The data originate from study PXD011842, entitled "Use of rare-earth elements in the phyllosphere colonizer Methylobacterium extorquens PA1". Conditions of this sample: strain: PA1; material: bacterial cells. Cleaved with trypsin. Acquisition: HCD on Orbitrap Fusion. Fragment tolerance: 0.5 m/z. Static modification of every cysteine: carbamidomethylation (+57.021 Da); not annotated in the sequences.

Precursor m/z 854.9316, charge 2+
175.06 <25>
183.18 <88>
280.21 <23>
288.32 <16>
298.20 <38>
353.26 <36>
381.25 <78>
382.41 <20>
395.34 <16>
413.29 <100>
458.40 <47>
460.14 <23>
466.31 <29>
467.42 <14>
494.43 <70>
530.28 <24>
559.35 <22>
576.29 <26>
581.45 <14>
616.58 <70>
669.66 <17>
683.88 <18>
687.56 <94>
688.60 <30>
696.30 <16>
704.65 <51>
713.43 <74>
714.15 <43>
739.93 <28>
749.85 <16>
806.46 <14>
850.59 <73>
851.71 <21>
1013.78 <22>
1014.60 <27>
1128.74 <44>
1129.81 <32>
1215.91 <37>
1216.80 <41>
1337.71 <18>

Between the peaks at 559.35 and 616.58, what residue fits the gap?
Taking the difference yields 57.23, in agreement with glycine (G), residue mass 57.02.

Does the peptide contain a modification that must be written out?
Affirmative: cyclisation to pyroglutamate on the N-terminus.

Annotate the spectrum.
175.06 -> y1, 288.32 -> y2, 458.40 -> y4, 559.35 -> y5, 616.58 -> y6, 687.56 -> y7, 850.59 -> y8, 1013.78 -> y9, 1128.74 -> y10, 1215.91 -> y11, 713.43 -> y13++, 381.25 -> b4, 494.43 -> b5, 581.45 -> b6, 696.30 -> b7, 466.31 -> a5, 382.41 -> b4 isotope, 688.60 -> y7 isotope, 851.71 -> y8 isotope, 1129.81 -> y10 isotope

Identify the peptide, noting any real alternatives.
(pyro)-QTAPLSDYYAGTGLLR (0.99)

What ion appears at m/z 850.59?
What appears at m/z 850.59 is y8, namely the last 8 residues (YAGTGLLR), charge 1+.

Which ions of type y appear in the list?
y1, y2, y4, y5, y6, y7, y8, y9, y10, y11 and y13.

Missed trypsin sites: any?
The peptide contains none.